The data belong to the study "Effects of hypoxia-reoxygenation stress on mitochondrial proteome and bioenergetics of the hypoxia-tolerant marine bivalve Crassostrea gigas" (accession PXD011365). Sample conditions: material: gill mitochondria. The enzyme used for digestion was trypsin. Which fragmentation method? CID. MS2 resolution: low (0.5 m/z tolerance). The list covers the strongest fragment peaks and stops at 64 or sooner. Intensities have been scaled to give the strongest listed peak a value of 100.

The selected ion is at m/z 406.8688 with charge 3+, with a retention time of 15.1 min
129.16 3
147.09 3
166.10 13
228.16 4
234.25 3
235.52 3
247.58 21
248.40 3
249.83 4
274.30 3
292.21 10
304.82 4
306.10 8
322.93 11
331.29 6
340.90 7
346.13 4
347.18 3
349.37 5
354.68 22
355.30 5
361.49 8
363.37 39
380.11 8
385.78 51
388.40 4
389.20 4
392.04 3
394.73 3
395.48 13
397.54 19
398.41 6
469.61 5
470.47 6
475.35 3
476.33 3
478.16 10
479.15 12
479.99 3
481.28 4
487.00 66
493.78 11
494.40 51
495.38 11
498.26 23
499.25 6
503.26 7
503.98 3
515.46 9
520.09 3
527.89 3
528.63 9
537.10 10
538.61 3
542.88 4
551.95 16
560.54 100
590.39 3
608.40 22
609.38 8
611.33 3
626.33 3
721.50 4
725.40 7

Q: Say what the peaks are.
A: y2 +SK at 234.25, y3 +Y at 397.54, y4 +P at 494.40, y5 +N at 608.40, y5(2+) at 304.82, y6 +L at 721.50, y6(2+) at 361.49, y8(2+) +NH at 487.00, y9(2+) +M(+15.99) at 560.54, b4 at 498.26, b5 +L at 611.33, b6 +N at 725.40, b6(2+) at 363.37, b9(2+) +PYS at 537.10, y3 iso1 at 398.41, y4 iso1 at 495.38, b4 iso1 at 499.25, y5 iso1 at 609.38

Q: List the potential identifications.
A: VM(+15.99)NHLNPYSK
Estimated probability: 0.99
Other candidates: none

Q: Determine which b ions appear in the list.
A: b4, b5, b6 and b9.